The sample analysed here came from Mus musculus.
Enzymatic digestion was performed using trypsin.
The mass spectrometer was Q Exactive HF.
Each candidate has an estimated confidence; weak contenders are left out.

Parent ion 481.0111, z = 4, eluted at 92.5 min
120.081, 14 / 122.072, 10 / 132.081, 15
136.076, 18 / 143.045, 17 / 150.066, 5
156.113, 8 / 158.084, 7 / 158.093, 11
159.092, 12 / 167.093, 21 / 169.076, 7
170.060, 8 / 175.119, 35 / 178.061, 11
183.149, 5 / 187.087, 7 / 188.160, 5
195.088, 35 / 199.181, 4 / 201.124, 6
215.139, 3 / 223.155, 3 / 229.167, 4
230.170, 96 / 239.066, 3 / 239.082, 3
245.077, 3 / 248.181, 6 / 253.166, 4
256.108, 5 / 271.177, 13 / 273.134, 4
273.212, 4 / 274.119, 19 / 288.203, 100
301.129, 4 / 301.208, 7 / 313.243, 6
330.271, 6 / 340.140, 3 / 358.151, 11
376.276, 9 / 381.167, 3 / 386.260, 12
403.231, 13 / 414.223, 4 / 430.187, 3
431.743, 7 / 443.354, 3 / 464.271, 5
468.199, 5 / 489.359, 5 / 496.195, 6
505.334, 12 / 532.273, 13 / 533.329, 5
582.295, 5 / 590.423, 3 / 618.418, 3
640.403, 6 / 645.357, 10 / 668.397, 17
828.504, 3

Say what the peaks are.
175.119 [y1], 288.203 [y2], 403.231 [y3], 532.273 [y4], 645.357 [y5], 496.195 [b4], 582.295 [b7^2+], 158.093 [y1-NH3], 271.177 [y2-NH3], 274.119 [a2], 468.199 [a4], 358.151 [int. GHY], 381.167 [int. WGH], 618.418 [int. FK(tmt)I], 668.397 [int. YFK(tmt)], 120.081 [Imm-F], 136.076 [Imm-Y], 159.092 [Imm-W], 230.170 [whole tag]

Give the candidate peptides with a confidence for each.
* DWGHYFK(tmt)IIEDLR: very high, 99%